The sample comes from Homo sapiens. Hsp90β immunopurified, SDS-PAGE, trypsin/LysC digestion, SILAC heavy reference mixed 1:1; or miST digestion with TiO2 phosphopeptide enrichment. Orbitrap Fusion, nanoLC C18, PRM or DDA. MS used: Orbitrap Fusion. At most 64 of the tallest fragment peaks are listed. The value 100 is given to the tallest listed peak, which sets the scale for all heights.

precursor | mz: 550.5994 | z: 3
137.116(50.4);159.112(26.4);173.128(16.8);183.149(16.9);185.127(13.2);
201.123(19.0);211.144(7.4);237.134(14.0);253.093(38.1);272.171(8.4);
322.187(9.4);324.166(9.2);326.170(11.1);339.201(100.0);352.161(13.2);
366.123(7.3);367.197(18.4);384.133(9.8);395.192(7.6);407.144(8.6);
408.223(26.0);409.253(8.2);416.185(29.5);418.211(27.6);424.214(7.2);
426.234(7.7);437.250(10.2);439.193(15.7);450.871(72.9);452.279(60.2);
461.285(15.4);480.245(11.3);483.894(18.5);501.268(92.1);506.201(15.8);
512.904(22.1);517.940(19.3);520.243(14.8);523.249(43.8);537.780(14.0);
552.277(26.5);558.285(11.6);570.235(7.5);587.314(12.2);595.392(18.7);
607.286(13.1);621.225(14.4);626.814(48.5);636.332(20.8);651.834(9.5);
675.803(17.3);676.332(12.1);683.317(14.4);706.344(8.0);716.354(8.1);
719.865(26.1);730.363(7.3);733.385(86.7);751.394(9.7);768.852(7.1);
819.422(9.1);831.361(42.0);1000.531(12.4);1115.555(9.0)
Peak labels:
mz,ion
185.127,y1 +R(+10)
339.201,y3 +PG
506.201,y4 +S(ph)
621.225,y5 +D
831.361,y7 +PL
416.185,y7(2+)
675.803,y11(2+)
450.871,y11(3+)
483.894,y12(3+) +V
768.852,y13(2+) +S
512.904,y13(3+)
201.123,b2 +LS
437.250,b4 +VH
552.277,b5 +D
683.317,b6 +M
819.422,b7 +K(+8)
408.223,y4-H3PO4
523.249,y5-H3PO4
636.332,y6-H3PO4
733.385,y7-H3PO4
367.197,y7-H3PO4(2+)
1000.531,y9-H3PO4
1115.555,y10-H3PO4
558.285,y10-H3PO4(2+)
626.814,y11-H3PO4(2+)
719.865,y13-H3PO4(2+)
173.128,a2
409.253,a4
517.940,p-H3PO4(3+)
183.149,internal PL-CO
211.144,internal PL
237.134,internal VH
253.093,internal HD
324.166,internal SVH
326.170,internal PLD
352.161,internal VHD
384.133,internal HDM
439.193,internal SVHD
520.243,internal HDMK(+8)
Potential peptides:
- LSVHDMK(+8)PLDS(ph)PGR(+10) (confidence 99%)
Modifications: a heavy SILAC label on K7, phosphorylation on S11 and a heavy SILAC label on R14
Elemental formula: C54[13C]12H111N14[15N]6O24PS
Precursor error: +0.0 ppm
Explained intensity: 67%
From protein: Thyroid receptor-interacting protein 11 (TRIP11, Q15643)
Location: 1881-1894